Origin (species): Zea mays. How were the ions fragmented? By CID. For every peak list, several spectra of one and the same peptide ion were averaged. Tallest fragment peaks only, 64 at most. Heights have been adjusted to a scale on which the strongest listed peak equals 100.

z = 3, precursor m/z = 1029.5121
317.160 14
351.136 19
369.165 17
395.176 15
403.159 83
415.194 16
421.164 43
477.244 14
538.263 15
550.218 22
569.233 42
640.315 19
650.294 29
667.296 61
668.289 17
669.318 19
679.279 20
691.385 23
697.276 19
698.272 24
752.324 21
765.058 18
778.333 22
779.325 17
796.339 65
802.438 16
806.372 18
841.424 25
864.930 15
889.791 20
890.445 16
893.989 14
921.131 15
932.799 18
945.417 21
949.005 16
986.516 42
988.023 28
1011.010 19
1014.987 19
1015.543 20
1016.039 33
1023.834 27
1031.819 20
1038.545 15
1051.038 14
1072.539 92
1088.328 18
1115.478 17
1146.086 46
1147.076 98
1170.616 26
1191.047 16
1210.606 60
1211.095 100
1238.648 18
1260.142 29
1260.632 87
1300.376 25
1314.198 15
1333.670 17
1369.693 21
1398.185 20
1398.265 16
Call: EYGAFVEFN[Deamidated]GGQQGLLHISELSHQPVTK
P(correct): 0.80
Other candidates: EYGAFVEFNGGQ[Deamidated]QGLLHISELSHQPVTK, probability 0.05
The fragments leave the site open.
Interpreted peaks, assuming the first: 1038.545 is y9, 1238.648 is y11, 893.989 is y16^2, 986.516 is y18^2, 1072.539 is y20^2, 1146.086 is y21^2, 1210.606 is y22^2, 1260.142 is y23^2, 1333.670 is y24^2, 421.164 is b4, 667.296 is b6, 796.339 is b7, 1115.478 is b10, 691.385 is y6-H2O, 949.005 is y17-H2O^2, 403.159 is b4-H2O, 550.218 is b5-H2O, 778.333 is b7-H2O, 1023.834 is parent-NH3^3, 668.289 is b6 M+1, 779.325 is b7-H2O M+1, 1211.095 is y22^2 M+1